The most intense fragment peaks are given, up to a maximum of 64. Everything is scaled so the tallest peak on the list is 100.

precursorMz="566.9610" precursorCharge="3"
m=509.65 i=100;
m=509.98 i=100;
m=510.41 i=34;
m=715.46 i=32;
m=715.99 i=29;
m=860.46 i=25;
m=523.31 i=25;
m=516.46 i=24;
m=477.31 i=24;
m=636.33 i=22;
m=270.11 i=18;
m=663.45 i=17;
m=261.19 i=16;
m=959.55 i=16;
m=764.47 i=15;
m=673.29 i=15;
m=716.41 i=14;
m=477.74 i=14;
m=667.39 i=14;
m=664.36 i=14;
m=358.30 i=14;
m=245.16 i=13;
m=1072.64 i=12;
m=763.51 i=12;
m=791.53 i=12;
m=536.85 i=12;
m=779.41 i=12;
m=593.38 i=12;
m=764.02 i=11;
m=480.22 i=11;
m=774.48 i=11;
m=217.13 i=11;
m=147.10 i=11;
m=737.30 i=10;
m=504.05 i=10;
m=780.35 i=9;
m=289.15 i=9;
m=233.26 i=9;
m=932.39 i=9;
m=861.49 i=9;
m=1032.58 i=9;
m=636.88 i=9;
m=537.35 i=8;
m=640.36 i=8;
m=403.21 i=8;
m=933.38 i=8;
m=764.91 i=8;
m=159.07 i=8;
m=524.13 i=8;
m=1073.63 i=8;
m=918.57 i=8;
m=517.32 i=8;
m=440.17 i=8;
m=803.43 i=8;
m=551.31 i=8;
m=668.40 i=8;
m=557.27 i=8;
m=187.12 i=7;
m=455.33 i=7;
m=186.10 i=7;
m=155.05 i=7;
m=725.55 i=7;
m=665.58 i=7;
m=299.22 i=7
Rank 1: GDPPFIIVSHIC(+57.02)STR (prob. 99%)
PTMs: carbamidomethylation on C12; Monoisotopic mass: 1697.8559 Da; Precursor mass error: +3.1 ppm; Explained intensity: 34%; Cleavages seen: 8 of 14
Fragment assignments:
509.65  y13^3+
715.46  y12^2+
860.46  y7
523.31  y4
636.33  y5
270.11  b3
959.55  y8
1072.64  y9
536.85  y9^2+
593.38  y10^2+
764.02  y13^2+
480.22  y8^2+
861.49  y7 isotope
524.13  y4 isotope
1073.63  y9 isotope
155.05  b2-18

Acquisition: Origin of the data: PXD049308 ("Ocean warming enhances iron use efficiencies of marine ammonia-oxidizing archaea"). The sample derives from Nitrosopumilus maritimus SCM1. Recorded for this sample: strain: SCM1; material: whole cells; medium: trace metal clean medium with 1 mM ammonia. Proteins were subjected to digestion with trypsin. Recorded on Orbitrap Fusion. Fragment m/z values are accurate only to about 0.5.